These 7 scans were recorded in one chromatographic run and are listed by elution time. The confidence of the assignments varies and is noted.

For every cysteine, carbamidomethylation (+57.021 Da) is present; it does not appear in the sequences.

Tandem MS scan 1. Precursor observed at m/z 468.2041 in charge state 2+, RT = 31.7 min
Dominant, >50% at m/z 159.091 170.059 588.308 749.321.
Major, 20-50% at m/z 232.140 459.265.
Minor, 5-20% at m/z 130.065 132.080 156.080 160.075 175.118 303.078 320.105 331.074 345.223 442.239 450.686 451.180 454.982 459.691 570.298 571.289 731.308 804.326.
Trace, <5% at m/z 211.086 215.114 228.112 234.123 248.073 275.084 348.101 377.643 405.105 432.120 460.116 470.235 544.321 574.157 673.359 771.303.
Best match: WCENIGR at M+1 (0.50) / WCEN[Deamidated]IGR (0.40)
Annotated peaks, taking the likeliest candidate:
* 159.091 = W immonium
* 175.118 = y1+
* 215.114 = y2-NH3+
* 232.140 = y2+
* 345.223 = y3+
* 442.239 = y4-NH3+
* 459.265 = y4+
* 570.298 = y5-H2O+
* 588.308 = y5+
* 731.308 = y6-NH3+

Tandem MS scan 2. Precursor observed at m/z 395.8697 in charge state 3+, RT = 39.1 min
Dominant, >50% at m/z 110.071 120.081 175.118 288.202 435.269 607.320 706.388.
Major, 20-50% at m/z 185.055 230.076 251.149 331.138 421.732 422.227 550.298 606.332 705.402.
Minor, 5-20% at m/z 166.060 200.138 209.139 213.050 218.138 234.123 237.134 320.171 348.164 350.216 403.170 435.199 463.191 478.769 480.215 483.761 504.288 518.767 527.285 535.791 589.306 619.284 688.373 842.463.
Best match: DNIHVGN[Deamidated]FLR (0.99)
Elemental formula: C52H80N16O16
Theoretical neutral mass: 1184.5938 Da
Annotated peaks:
* 110.071 = H immonium
* 120.081 = F immonium
* 175.118 = y1+
* 209.139 = internal HV-CO
* 213.050 = b2-NH3+
* 218.138 = y3++
* 230.076 = b2+
* 237.134 = internal HV
* 251.149 = internal IH
* 288.202 = y2+
* 350.216 = internal IHV
* 422.227 = y7++
* 435.269 = y3+
* 463.191 = b4-NH3+
* 478.769 = y8++
* 480.215 = b4+
* 527.285 = y9-NH3++
* 535.791 = y9++
* 550.298 = y4+
* 607.320 = y5+
* 619.284 = b6-NH3+
* 706.388 = y6+

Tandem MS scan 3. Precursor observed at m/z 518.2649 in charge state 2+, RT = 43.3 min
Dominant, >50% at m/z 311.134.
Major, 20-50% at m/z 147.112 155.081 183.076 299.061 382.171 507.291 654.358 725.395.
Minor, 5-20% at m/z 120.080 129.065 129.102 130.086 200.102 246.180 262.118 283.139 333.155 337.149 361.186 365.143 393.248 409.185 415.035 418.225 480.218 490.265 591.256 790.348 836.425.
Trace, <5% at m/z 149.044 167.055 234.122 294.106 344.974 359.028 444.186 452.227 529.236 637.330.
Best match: [Gln->pyro-Glu]-QAQAFNFVK (0.99)
Elemental formula: C49H70N12O13
Theoretical neutral mass: 1034.5185 Da
Annotated peaks:
* 120.080 = F immonium
* 129.102 = y1-H2O+
* 130.086 = y1-NH3+
* 147.112 = y1+
* 155.081 = a2+
* 183.076 = b2+
* 200.102 = internal AQ
* 234.122 = internal FN-CO
* 246.180 = y2+
* 262.118 = internal FN
* 283.139 = a3+
* 294.106 = b3-NH3+
* 311.134 = b3+
* 333.155 = internal AFN
* 361.186 = internal NFV
* 365.143 = b4-NH3+
* 382.171 = b4+
* 393.248 = y3+
* 409.185 = internal FNF
* 480.218 = internal AFNF
* 490.265 = y4-NH3+
* 507.291 = y4+
* 529.236 = b5+
* 637.330 = y5-NH3+
* 654.358 = y5+
* 725.395 = y6+
* 790.348 = b7+
* 836.425 = y7-NH3+

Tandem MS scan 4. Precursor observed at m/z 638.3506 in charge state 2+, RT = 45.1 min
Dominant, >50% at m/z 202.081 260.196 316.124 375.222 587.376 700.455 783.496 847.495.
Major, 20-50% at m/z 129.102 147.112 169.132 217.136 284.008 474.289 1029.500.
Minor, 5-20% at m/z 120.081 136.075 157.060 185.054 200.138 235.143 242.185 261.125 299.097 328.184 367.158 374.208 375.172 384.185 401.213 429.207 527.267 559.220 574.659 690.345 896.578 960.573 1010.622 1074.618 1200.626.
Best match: SNNIM[Oxidation]ILVDLK (0.99)
Elemental formula: C55H98N14O18S
Theoretical neutral mass: 1274.6904 Da
Annotated peaks:
* 129.102 = y1-H2O+
* 147.112 = y1+
* 185.054 = b2-NH3+
* 202.081 = b2+
* 242.185 = y2-H2O+
* 260.196 = y2+
* 261.125 = internal IM[Oxidation]
* 299.097 = b3-NH3+
* 316.124 = b3+
* 328.184 = internal LVD
* 374.208 = internal IM[Oxidation]I
* 375.222 = y3+
* 401.213 = a4+
* 429.207 = b4+
* 474.289 = y4+
* 559.220 = b5-NH3+
* 587.376 = y5+
* 700.455 = y6+
* 783.496 = y7-CH4SO+
* 847.495 = y7+
* 896.578 = y8-CH4SO+
* 960.573 = y8+
* 1010.622 = y9-CH4SO+
* 1074.618 = y9+

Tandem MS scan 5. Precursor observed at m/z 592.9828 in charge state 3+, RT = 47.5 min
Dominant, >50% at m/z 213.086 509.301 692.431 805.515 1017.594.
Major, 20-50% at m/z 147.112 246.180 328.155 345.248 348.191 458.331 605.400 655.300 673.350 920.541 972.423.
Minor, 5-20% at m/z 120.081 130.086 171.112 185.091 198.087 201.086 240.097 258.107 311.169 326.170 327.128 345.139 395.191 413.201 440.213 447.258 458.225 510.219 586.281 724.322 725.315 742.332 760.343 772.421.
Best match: LGSAEQSSPDLSFLVVK (0.99)
Elemental formula: C79H129N19O27
Theoretical neutral mass: 1775.9305 Da
Annotated peaks:
* 120.081 = F immonium
* 130.086 = y1-NH3+
* 147.112 = y1+
* 171.112 = b2+
* 185.091 = internal SP
* 201.086 = internal AE
* 213.086 = internal PD
* 240.097 = internal EQ-H2O
* 246.180 = y2+
* 258.107 = internal EQ
* 311.169 = b4-H2O+
* 326.170 = internal PDL
* 327.128 = internal EQS-H2O
* 345.139 = internal EQS
* 345.248 = y3+
* 348.191 = internal LSF
* 413.201 = internal SPDL
* 440.213 = b5-H2O+
* 447.258 = internal SFLV
* 458.225 = b5+
* 458.331 = y4+
* 509.301 = y9++
* 586.281 = b6+
* 605.400 = y5+
* 655.300 = b7-H2O+
* 673.350 = internal PDLSFL
* 692.431 = y6+
* 742.332 = b8-H2O+
* 760.343 = b8+
* 805.515 = y7+
* 920.541 = y8+
* 972.423 = b10+
* 1017.594 = y9+

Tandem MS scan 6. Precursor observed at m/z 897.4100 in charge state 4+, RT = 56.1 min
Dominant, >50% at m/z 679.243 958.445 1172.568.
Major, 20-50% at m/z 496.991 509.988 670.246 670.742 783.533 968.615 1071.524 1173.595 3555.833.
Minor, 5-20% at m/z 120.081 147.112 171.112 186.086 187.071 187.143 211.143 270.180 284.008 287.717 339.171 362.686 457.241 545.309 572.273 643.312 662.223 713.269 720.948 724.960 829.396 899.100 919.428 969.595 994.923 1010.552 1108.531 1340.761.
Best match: HDSEQDNSDNNTIFVQGLGENVTIESVADYFK at M+1 (0.90)
Elemental formula: C153H229N41O59
Theoretical neutral mass: 3584.6179 Da
Annotated peaks:
* 120.081 = F immonium
* 147.112 = y1+
* 171.112 = internal GL
* 186.086 = internal QG
* 187.071 = internal GE
* 362.686 = y6-H2O++
* 457.241 = y3+
* 572.273 = y4+
* 643.312 = y5+
* 670.246 = b12-H2O++
* 670.742 = b12-NH3++
* 679.243 = b12++
* 829.396 = y7+
* 958.445 = y8+
* 1071.524 = y9+
* 1172.568 = y10+

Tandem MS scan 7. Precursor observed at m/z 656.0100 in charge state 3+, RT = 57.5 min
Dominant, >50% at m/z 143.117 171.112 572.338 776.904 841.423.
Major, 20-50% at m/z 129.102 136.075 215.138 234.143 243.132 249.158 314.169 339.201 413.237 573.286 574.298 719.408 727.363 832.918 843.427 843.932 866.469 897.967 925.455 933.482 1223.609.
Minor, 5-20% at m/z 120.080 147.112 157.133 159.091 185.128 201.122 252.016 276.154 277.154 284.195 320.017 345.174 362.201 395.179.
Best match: VALEVTEDNKFFPIQSK at M+1 (0.90)
Elemental formula: C90H141N21O28
Theoretical neutral mass: 1964.0255 Da
Annotated peaks:
* 120.080 = F immonium
* 129.102 = y1-H2O+
* 143.117 = a2+
* 147.112 = y1+
* 157.133 = internal AL-CO
* 171.112 = b2+
* 185.128 = internal AL
* 201.122 = internal VT
* 215.138 = internal LE-CO
* 234.143 = y2+
* 243.132 = internal LE
* 284.195 = b3+
* 314.169 = internal ALE
* 339.201 = internal PIQ
* 345.174 = y3-NH3+
* 362.201 = y3+
* 413.237 = b4+
* 572.338 = y5+
* 719.408 = y6+
* 727.363 = y12++
* 776.904 = y13++
* 832.918 = y14-NH3++
* 841.423 = y14++
* 866.469 = y7+
* 897.967 = y15++
* 933.482 = y16++

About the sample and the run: Material from Homo sapiens was analysed. Digestion enzyme: trypsin. Frag. method: HCD.